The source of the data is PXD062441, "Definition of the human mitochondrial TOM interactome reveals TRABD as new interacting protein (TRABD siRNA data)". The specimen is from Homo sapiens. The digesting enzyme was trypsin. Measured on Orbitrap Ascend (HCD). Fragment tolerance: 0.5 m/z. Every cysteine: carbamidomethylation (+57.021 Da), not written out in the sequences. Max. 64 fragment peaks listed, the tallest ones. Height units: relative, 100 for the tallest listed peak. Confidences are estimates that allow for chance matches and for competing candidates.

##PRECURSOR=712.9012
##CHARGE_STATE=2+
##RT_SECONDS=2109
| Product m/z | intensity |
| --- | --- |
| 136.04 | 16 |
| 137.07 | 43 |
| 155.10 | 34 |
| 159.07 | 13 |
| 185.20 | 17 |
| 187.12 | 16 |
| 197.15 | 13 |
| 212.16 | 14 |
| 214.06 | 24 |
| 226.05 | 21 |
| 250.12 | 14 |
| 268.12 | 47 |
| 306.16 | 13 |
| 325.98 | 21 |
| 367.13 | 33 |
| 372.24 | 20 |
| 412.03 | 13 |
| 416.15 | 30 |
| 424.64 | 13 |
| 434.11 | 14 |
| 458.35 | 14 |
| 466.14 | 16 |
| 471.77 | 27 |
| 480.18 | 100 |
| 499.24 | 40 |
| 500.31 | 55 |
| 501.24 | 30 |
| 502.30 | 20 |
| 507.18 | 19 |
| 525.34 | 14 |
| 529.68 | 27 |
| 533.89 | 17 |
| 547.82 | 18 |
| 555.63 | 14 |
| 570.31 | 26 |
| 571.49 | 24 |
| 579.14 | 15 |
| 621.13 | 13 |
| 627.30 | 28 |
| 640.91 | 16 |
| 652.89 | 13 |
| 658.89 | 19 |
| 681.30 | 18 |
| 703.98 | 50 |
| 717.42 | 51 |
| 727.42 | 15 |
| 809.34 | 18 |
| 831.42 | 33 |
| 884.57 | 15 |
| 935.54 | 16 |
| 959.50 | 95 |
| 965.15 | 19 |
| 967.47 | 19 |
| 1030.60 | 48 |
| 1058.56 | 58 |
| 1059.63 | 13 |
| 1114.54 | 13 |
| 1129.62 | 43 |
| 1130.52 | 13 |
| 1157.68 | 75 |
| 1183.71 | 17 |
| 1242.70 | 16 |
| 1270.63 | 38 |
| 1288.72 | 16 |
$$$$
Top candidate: R[+10.0083]TNSTFNQVVLK[+8.0142] (0.99)
Modified residues: a heavy SILAC label on R1 and a heavy SILAC label on K12
Elemental formula: C49[13C]12H103N13[15N]6O19
Matched intensity: 43%
Bonds covered: 7 of 11
From protein: Large ribosomal subunit protein eL18 (RPL18, Q07020)
Location: 38-49
Protein's organism: Homo sapiens
Precursor neutral mass: 1423.788 Da
Order not fixed by the main ion series: R1-T2, N3-T5, V10-L11
Interpreted peaks: 137.07 -> y1-H2O | 155.10 -> y1 | 250.12 -> b2-H2O or y2-H2O | 268.12 -> b2 or y2 | 367.13 -> y3 | 480.18 -> b8++ | 570.31 -> b5 | 703.98 -> prec-H2O++ | 717.42 -> b6 | 831.42 -> b7 | 959.50 -> b8 | 1058.56 -> b9 | 1059.63 -> b9 M+1 | 1157.68 -> y10 | 1242.70 -> a11 | 1270.63 -> b11